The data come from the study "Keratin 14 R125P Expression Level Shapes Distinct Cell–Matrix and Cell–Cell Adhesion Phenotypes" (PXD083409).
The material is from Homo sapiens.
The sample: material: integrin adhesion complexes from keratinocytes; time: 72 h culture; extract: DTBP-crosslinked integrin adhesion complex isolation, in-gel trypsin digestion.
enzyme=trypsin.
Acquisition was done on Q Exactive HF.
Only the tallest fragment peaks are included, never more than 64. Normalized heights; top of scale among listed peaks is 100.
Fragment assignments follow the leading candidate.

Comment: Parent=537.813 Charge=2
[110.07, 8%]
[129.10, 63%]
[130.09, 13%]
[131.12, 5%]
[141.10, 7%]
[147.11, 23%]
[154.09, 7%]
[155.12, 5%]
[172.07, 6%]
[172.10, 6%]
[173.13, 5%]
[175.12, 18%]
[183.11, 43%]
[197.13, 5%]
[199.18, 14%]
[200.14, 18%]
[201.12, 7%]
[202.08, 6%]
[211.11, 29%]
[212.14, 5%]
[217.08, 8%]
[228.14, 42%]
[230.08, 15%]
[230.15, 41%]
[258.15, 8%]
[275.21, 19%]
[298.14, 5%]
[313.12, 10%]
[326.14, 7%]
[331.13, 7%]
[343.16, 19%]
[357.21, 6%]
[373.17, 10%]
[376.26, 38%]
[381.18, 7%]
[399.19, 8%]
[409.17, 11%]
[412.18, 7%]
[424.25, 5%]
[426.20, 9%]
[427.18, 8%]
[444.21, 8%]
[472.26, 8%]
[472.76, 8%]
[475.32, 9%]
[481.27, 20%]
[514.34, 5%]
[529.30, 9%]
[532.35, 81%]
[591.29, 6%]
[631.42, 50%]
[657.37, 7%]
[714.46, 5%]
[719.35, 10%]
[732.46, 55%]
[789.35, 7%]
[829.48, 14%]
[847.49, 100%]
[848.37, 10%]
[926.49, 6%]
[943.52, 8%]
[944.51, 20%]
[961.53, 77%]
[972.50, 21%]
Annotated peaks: 147.11 is y1 +K | 275.21 is y2 +K | 376.26 is y3 +T | 475.32 is y4 +V | 532.35 is y5 +G | 631.42 is y6 +V | 732.46 is y7 +T | 847.49 is y8 +D | 424.25 is y8²⁺ | 961.53 is y9 +N | 481.27 is y9²⁺ | 228.14 is b2 +LN | 343.16 is b3 +D | 129.10 is y1-H2O | 130.09 is y1-NH3 | 514.34 is y5-H2O | 714.46 is y7-H2O | 829.48 is y8-H2O | 943.52 is y9-H2O | 944.51 is y9-NH3 | 472.76 is y9-NH3²⁺ | 211.11 is b2-NH3 | 326.14 is b3-NH3 | 426.20 is b4-H2O | 427.18 is b4-NH3 | 200.14 is a2 | 529.30 is precursor-NH3²⁺ | 173.13 is int(TV-CO) | 183.11 is int(TV-H2O) | 201.12 is int(TV) | 202.08 is int(ND-CO) | 212.14 is int(TK-H2O) | 217.08 is int(DT) | 230.08 is int(ND) | 230.15 is int(TK) | 258.15 is int(TVG) | 313.12 is int(NDT-H2O) | 331.13 is int(NDT) | 357.21 is int(TVGV) | 373.17 is int(DTVG)
Proposed sequence: LNDTVGVTKK [very high, 99%]
Mods: none; Monoisotopic mass: 1073.6081 Da; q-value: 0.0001; Protein: Laminin subunit alpha-3 (LAMA3, Q16787); Protein positions: 2750-2759; Neutral mass: 1073.611 Da